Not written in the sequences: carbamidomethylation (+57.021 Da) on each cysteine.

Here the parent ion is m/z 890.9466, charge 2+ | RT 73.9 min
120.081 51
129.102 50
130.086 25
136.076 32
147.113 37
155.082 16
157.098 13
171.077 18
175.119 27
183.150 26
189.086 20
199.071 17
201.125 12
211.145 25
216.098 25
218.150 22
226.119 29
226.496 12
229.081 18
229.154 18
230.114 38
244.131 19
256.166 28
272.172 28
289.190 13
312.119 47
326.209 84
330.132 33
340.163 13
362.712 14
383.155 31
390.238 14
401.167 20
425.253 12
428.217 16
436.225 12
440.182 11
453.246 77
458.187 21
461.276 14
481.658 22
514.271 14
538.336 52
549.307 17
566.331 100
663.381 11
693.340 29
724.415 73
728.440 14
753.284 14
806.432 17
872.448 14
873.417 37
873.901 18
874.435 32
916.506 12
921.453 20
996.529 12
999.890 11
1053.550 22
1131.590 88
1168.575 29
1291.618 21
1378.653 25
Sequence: VGVFSCPIDISQTETK, 0.99
Mods: only the fixed ones | Theoretical neutral mass: 1779.8713 Da | Precursor mass error: +4.1 ppm | Matched intensity: 23% | Cleavages seen: 9 of 15
Explained peaks: y1 147.113, y6 693.340, y7 806.432, y8 921.453, y10 1131.590, y11 1291.618, y12 1378.653, b2 157.098, b3 256.166, y1-17 130.086, a2 129.102, immonium F 120.081

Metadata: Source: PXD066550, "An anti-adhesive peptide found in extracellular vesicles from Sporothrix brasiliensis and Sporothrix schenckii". The biological material was derived from Sporothrix sp. The sample was digested using trypsin. MS2 spectra: HCD, acquired on Orbitrap Exploris 480.